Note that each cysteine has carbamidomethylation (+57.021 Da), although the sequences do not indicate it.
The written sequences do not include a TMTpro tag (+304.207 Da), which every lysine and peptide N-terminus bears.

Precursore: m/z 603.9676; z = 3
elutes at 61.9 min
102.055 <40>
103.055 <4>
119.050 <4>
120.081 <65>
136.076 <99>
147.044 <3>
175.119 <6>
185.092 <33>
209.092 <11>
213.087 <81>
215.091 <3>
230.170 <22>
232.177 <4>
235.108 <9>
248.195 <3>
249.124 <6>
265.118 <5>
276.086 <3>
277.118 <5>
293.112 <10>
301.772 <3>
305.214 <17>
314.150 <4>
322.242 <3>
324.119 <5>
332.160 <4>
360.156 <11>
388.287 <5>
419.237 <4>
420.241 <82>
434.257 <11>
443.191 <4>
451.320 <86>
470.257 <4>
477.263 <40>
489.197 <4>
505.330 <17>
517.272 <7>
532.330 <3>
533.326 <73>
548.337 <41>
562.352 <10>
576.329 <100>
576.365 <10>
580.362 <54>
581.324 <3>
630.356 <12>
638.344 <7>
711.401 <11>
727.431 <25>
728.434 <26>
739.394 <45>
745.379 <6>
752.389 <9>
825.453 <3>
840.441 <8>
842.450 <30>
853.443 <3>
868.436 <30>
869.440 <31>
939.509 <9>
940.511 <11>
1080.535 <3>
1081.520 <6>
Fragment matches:
102.055	imm. E
120.081	imm. F
175.119	y1
305.214	tag ion
434.257	b1
517.272	y5
581.324	b2
630.356	y6
638.344	b3
745.379	y7
752.389	b4
Peptide call: EFGNESPDLGLGDR
ID confidence: highly likely, 90%
Also possible: nothing close
Precursor error: -3.1 ppm
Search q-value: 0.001
Observed mass: 1808.881 Da
Another precursor seems to contribute: DGVYEPDFEK (3+), giving y1 451.320, b2 477.263, b3 576.329, y2 580.362, y3 727.431, b4 739.394, b5 868.436, y5 939.509

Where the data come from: Source species: Arabidopsis thaliana. Sample conditions: material: seedlings; medium: MS solid medium. The digestion used trypsin. Fragment spectra were generated by HCD and measured on Q Exactive HF.